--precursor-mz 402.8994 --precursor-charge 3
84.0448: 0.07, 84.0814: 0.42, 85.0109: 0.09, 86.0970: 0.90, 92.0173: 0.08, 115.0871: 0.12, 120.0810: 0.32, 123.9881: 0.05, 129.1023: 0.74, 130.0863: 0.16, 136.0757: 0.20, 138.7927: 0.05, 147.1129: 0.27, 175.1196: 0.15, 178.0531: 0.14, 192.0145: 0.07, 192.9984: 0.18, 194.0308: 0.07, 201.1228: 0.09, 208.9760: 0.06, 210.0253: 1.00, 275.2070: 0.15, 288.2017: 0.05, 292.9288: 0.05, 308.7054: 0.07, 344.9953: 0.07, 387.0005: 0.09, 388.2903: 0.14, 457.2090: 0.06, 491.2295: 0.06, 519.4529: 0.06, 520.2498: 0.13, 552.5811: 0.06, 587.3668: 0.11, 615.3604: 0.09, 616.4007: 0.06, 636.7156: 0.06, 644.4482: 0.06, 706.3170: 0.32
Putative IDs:
  YREAADLIKK (99%)
Monoisotopic mass: 1205.6768 Da
Precursor error: -0.4 ppm
Cleavages seen: 6 of 9
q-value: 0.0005
Precursor neutral mass: 1205.676 Da
What each peak is:
147.1129: y1
275.2070: y2
388.2903: y3
616.4007: y5
308.7054: y5^2
520.2498: b4
706.3170: b6
129.1023: y1-H2O
130.0863: y1-NH3
84.0448: imm. E-H2O
84.0814: imm. K-NH3
86.0970: imm. L/I
136.0757: imm. Y

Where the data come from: The origin of the sample is Arabidopsis thaliana. Recorded for this sample: material: seedlings; time: 14 days; extract: anti-GFP co-immunoprecipitate. Digest: trypsin. Data acquired on Q Exactive. These are deconvoluted peaks, so an ion of higher charge, the precursor included, can appear at its 1+ m/z.